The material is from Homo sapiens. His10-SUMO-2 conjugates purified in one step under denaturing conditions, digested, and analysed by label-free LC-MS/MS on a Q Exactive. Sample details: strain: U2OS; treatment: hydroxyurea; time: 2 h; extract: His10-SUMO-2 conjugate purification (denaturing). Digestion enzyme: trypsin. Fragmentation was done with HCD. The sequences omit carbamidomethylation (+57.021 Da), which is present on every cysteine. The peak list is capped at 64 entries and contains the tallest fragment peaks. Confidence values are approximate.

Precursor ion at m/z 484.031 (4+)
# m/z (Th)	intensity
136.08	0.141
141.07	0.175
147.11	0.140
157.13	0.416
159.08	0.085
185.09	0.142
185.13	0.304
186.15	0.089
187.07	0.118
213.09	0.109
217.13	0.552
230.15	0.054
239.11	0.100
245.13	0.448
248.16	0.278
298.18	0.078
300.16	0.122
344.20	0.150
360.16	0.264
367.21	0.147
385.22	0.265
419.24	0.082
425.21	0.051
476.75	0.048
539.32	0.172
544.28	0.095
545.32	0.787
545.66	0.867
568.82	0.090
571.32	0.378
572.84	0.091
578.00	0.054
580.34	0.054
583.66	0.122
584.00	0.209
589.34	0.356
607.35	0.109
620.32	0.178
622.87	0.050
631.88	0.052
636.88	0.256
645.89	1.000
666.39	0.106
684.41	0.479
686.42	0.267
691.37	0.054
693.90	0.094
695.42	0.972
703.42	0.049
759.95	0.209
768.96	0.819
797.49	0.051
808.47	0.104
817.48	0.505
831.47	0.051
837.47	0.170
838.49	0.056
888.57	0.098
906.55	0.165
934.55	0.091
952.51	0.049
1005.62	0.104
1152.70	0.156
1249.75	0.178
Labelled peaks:
* 147.11 = y1
* 248.16 = y2
* 385.22 = y3
* 571.32 = y5
* 684.41 = y6
* 797.49 = y7
* 934.55 = y8
* 589.34 = y10(2+)
* 645.89 = y11(2+)
* 695.42 = y12(2+)
* 768.96 = y13(2+)
* 817.48 = y14(2+)
* 545.32 = y14(3+)
* 583.66 = y15(3+)
* 185.13 = b2
* 300.16 = b3
* 544.28 = b5
* 568.82 = b10(2+)
* 230.15 = y2-H2O
* 367.21 = y3-H2O
* 666.39 = y6-H2O
* 580.34 = y10-H2O(2+)
* 636.88 = y11-H2O(2+)
* 686.42 = y12-H2O(2+)
* 759.95 = y13-H2O(2+)
* 808.47 = y14-H2O(2+)
* 157.13 = a2
* 159.08 = internal AD-CO
* 185.09 = internal DP-CO
* 187.07 = internal AD
* 213.09 = internal DP
* 217.13 = internal PF-CO
* 239.11 = internal HT
* 245.13 = internal PF
* 344.20 = internal PFV
* 360.16 = internal DPF
* 545.66 = y14(3+) isotope
* 584.00 = y15(3+) isotope
Potential peptides:
- IADPFVLSRHILSVHTK 0.99
PTMs: none | Calculated monoisotopic mass: 1932.0945 Da | Neutral mass: 1932.095 Da | Residues the ladder does not order: I1-A2, S8-R9, S13-V14